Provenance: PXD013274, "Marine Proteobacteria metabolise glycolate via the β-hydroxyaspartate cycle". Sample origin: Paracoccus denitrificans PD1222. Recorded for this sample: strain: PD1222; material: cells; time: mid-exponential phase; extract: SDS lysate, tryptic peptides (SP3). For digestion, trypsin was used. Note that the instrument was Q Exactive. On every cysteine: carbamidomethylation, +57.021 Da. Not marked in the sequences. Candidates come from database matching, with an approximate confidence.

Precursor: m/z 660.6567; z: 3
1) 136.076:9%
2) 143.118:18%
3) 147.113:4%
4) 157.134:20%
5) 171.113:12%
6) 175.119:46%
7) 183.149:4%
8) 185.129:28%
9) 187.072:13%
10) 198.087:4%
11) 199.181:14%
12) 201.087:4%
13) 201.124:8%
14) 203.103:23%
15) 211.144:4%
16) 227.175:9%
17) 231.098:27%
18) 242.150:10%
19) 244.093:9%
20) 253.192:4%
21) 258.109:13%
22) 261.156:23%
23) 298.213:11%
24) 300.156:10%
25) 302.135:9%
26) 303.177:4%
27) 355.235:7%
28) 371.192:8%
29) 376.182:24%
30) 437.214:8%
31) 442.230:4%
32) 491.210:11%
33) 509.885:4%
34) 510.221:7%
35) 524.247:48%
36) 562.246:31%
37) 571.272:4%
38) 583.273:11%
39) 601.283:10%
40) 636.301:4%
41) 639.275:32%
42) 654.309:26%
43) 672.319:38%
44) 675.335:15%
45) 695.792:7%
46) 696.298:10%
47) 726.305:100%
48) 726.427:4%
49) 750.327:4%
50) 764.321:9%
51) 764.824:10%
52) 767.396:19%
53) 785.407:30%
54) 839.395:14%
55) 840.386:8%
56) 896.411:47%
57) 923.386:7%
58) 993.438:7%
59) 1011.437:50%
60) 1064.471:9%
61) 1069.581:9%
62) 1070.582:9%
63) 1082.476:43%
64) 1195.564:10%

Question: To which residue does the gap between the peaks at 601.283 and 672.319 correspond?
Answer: Spacing 71.036 -> alanine (A), residue mass 71.037.

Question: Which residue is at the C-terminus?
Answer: R, arginine.

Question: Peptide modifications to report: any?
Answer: None to report.

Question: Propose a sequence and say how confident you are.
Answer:
* TEAEGLALLADGLSDSFDR (0.99)

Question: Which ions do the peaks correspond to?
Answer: internal-GL-CO at 143.118, internal-LA-CO at 157.134, internal-GL at 171.113, y1 at 175.119, internal-LA at 185.129, internal-EG at 187.072, internal-LL-CO at 199.181, internal-EA at 201.087, internal-LS at 201.124, a2 at 203.103, internal-LL at 227.175, b2 at 231.098, internal-GLA at 242.150, internal-ADG at 244.093, internal-AEG at 258.109, internal-LAL at 298.213, internal-EGL at 300.156, b3 at 302.135, internal-GLAL at 355.235, internal-AEGL at 371.192, y3 at 437.214, y4 at 524.247, b6-H2O at 583.273, b6 at 601.283, y5 at 639.275, b7-H2O at 654.309, b7 at 672.319, y6 at 726.305, b8-H2O at 767.396, b8 at 785.407, y7 at 839.395, y8 at 896.411, y9-H2O at 993.438, y9 at 1011.437, y10-H2O at 1064.471, y10 at 1082.476, y11 at 1195.564

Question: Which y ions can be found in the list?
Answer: y1, y3, y4, y5, y6, y7, y8, y9, y10 and y11.

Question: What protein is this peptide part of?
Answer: KpsF/GutQ family protein (Pden_2608, A1B5A1), residues 14 to 32.

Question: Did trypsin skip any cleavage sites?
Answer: Missed cleavages: none.